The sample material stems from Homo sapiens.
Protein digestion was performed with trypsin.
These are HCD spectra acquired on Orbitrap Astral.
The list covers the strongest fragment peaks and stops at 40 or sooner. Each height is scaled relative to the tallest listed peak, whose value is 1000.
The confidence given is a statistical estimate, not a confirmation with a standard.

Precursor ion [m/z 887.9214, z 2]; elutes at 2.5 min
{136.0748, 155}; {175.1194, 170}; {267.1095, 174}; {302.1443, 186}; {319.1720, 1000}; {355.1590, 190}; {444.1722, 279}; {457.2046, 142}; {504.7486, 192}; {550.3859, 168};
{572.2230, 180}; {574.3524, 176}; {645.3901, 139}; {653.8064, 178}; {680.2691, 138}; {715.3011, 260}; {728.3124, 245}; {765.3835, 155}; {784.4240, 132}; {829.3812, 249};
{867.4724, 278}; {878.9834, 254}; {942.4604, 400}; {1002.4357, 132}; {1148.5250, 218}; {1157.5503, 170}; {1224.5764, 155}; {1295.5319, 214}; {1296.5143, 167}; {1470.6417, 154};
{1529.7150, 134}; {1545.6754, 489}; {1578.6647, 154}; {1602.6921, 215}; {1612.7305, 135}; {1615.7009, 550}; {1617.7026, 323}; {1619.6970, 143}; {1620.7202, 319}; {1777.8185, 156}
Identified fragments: y1 175.12, y3 319.17, b4 829.38, b5 942.46, b7 1157.55, y3-NH3 302.14, y7-NH3 715.30, internal PSDSG 444.17, imm. Y 136.07
Best match: (tmtpro)-SC(cam)YNLTNPSDSGR (prob. 0.90)
Formula: C66[13C]7H116N20[15N]2O27S; Matched intensity: 31%; Protein's organism: Homo sapiens; Neutral mass: 1773.828 Da; Order not fixed by the main ion series: S1-N4, T6-N7, P8-D10, S11-G12